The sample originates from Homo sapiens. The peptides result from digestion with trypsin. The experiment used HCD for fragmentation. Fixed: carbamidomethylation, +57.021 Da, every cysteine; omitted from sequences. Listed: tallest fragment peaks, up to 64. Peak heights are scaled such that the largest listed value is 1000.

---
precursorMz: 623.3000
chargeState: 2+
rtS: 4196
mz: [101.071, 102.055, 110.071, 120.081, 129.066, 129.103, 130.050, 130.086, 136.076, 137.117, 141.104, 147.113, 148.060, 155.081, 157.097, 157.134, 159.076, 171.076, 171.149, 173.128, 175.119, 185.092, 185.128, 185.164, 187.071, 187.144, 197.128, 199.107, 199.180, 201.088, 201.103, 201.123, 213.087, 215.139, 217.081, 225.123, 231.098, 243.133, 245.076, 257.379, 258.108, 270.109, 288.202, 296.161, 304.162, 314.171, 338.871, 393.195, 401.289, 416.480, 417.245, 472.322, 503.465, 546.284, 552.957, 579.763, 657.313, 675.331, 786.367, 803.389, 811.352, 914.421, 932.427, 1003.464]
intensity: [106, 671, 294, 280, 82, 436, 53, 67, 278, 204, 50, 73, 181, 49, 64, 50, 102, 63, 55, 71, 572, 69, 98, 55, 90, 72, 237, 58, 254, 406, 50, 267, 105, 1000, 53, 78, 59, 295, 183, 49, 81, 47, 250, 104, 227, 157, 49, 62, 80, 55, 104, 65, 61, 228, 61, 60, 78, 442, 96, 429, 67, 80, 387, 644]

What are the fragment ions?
{"101.07": "immonium Q", "102.06": "a1", "157.13": "LA-CO internal", "175.12": "y1", "185.13": "LA internal", "201.09": "AE internal", "215.14": "a2", "225.12": "b2-H2O", "243.13": "b2", "258.11": "EQ internal", "296.16": "b3-H2O", "304.16": "y2", "314.17": "b3", "393.20": "y6-H2O++", "417.25": "y3", "546.28": "y4", "657.31": "y5-H2O", "675.33": "y5", "786.37": "y6-NH3", "803.39": "y6", "811.35": "b7-H2O", "914.42": "y7-H2O", "932.43": "y7", "1003.46": "y8"}

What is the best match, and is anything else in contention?
Q(deam)LAEQEELER
Estimated confidence: firm
Competing matches: n/a

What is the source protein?
Switch-associated protein 70 (SWAP70, Q9UH65), residues 330 to 339.

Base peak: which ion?
The m/z 215.139 peak is a2, meaning the first 2 residues (QL), charge 1+, minus CO.

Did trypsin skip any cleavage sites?
No site was missed.

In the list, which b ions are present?
b2 and b3.